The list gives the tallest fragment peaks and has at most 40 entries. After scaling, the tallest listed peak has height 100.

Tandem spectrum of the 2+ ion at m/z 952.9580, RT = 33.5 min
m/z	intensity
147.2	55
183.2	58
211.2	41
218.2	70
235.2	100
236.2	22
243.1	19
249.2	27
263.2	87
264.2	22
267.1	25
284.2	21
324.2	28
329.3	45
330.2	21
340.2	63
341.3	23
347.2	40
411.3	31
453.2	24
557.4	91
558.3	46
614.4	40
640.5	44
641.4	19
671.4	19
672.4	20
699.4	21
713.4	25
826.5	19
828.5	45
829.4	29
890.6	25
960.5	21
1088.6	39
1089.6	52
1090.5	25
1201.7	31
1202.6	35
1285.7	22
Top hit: VYIGEHEMEIM[Oxidation]PLEAK (probable) or VYIGEHEM[Oxidation]EIMPLEAK (outside chance)
Localization is not certain.
PTMs: oxidation on M11; Molecular formula: C84H133N19O27S2; Monoisotopic mass: 1903.9060 Da; Precursor error: -2.4 ppm; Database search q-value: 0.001; From protein: Larval-specific very high density lipoprotein precursor (726182, A0A7M6UWP8); Neutral mass: 1903.901 Da; Order taken from the database: V1-Y2, I3-E5, M8-E9, P12-L13
Fragment ions under the best match:
y1 147.2
y2 218.2
y3 347.2
y5 557.4
y11^2+ 672.4
b2 263.2
b6 699.4
b7 828.5
b9 1088.6
b10 1201.7
y3-18 329.3
a2 235.2
a6 671.4
b7 isotope 829.4

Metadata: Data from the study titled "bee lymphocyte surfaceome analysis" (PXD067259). Taxonomy: Apis mellifera. The study maps the cell surface proteome (surfaceome) of honey bee hemocytes to catalogue proteins that mediate immune cell interactions. Hemocytes were shaved with trypsin to release surface peptides, which were analysed by shotgun proteomics alongside transcriptomics. Conditions of this sample: material: hemocytes; extract: cell-surface tryptic shaving peptides. The protease used was trypsin. MS2 spectra: HCD, acquired on Orbitrap Exploris 240. Fragment masses are of low resolution, good to about 0.5 m/z.